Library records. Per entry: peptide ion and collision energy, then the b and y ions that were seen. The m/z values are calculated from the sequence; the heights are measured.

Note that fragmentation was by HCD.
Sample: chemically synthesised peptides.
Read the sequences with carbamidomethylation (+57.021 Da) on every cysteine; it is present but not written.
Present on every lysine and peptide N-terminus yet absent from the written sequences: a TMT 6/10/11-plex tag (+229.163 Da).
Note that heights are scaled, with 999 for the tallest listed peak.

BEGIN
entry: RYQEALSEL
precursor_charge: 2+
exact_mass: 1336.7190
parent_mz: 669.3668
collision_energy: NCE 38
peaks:
Mz=132.102 | y=220 | assignment=y(1)
Mz=261.145 | y=50 | assignment=y(2)
Mz=348.177 | y=90 | assignment=y(3)
Mz=386.271 | y=120 | assignment=b(1)
Mz=403.722 | y=779 | assignment=b(4) 2+
Mz=439.240 | y=999 | assignment=b(5) 2+
Mz=461.261 | y=20 | assignment=y(4)
Mz=495.782 | y=749 | assignment=b(6) 2+
Mz=539.298 | y=669 | assignment=b(7) 2+
Mz=549.335 | y=60 | assignment=b(2)
Mz=603.819 | y=589 | assignment=b(8) 2+
Mz=677.393 | y=50 | assignment=b(3)
Mz=789.399 | y=240 | assignment=y(7)
Mz=806.436 | y=240 | assignment=b(4)
Mz=877.473 | y=320 | assignment=b(5)
Mz=990.557 | y=170 | assignment=b(6)
Mz=1077.589 | y=100 | assignment=b(7)
Mz=1206.632 | y=50 | assignment=b(8)
END

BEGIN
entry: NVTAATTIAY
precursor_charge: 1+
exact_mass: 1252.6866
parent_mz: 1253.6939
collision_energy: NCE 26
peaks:
Mz=344.213 | y=70 | assignment=b(1)
Mz=443.282 | y=170 | assignment=b(2)
Mz=544.329 | y=200 | assignment=b(3)
Mz=615.366 | y=310 | assignment=b(4)
Mz=686.403 | y=500 | assignment=b(5)
Mz=787.451 | y=480 | assignment=b(6)
Mz=888.499 | y=669 | assignment=b(7)
Mz=1001.583 | y=919 | assignment=b(8)
Mz=1072.620 | y=999 | assignment=b(9)
END

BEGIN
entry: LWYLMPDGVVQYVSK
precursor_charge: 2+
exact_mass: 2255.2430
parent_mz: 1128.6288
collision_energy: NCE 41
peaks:
Mz=343.254 | y=999 | assignment=b(1)
Mz=376.276 | y=280 | assignment=y(1)
Mz=463.308 | y=460 | assignment=y(2)
Mz=529.334 | y=859 | assignment=b(2)
Mz=562.376 | y=220 | assignment=y(3)
Mz=692.397 | y=879 | assignment=b(3)
Mz=725.440 | y=210 | assignment=y(4)
Mz=805.481 | y=559 | assignment=b(4)
Mz=853.498 | y=110 | assignment=y(5)
Mz=936.521 | y=220 | assignment=b(5)
Mz=952.567 | y=90 | assignment=y(6)
Mz=1108.656 | y=60 | assignment=y(8)
Mz=1205.623 | y=40 | assignment=b(8)
Mz=1320.736 | y=60 | assignment=y(10)
END

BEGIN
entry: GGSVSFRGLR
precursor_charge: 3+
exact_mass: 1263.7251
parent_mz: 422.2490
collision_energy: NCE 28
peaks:
Mz=175.119 | y=450 | assignment=y(1)
Mz=251.166 | y=30 | assignment=y(4) 2+
Mz=288.203 | y=20 | assignment=y(2)
Mz=324.701 | y=110 | assignment=y(5) 2+
Mz=344.213 | y=50 | assignment=b(2)
Mz=345.224 | y=370 | assignment=y(3)
Mz=368.217 | y=30 | assignment=y(6) 2+
Mz=417.751 | y=20 | assignment=y(7) 2+
Mz=431.245 | y=999 | assignment=b(3)
Mz=460.761 | y=210 | assignment=b(7) 2+
Mz=489.272 | y=180 | assignment=b(8) 2+
Mz=489.778 | y=130 | assignment=y(9) 2+
Mz=530.314 | y=470 | assignment=b(4)
Mz=545.814 | y=509 | assignment=b(9) 2+
Mz=617.346 | y=210 | assignment=b(5)
END

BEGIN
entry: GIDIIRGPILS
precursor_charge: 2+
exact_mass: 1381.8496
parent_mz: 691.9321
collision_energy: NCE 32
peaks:
Mz=219.134 | y=90 | assignment=y(2)
Mz=287.192 | y=110 | assignment=b(1)
Mz=400.276 | y=120 | assignment=b(2)
Mz=429.271 | y=30 | assignment=y(4)
Mz=449.290 | y=400 | assignment=b(6) 2+
Mz=477.800 | y=150 | assignment=b(7) 2+
Mz=486.292 | y=40 | assignment=y(5)
Mz=515.303 | y=759 | assignment=b(3)
Mz=526.327 | y=30 | assignment=b(8) 2+
Mz=582.869 | y=370 | assignment=b(9) 2+
Mz=628.387 | y=140 | assignment=b(4)
Mz=639.411 | y=999 | assignment=b(10) 2+
Mz=642.393 | y=50 | assignment=y(6)
Mz=741.471 | y=140 | assignment=b(5)
Mz=755.477 | y=50 | assignment=y(7)
Mz=868.561 | y=400 | assignment=y(8)
Mz=897.572 | y=40 | assignment=b(6)
Mz=983.588 | y=90 | assignment=y(9)
Mz=1096.672 | y=30 | assignment=y(10)
END